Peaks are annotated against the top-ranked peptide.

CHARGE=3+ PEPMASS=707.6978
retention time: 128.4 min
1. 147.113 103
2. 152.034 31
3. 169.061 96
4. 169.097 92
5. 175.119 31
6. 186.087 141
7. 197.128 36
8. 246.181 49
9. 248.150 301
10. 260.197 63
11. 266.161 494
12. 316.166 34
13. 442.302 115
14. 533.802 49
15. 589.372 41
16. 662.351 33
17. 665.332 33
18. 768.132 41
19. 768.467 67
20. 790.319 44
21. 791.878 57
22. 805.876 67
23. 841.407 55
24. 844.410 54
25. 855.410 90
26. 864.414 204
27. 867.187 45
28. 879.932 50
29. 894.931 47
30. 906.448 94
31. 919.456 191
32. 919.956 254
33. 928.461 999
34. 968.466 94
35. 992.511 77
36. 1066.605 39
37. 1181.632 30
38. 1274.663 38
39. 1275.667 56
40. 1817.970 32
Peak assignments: none made
Sequences that fit: not identified

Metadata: Organisms in this study: Homo sapiens and Mus musculus. The sample was digested using trypsin. Recorded on Q Exactive.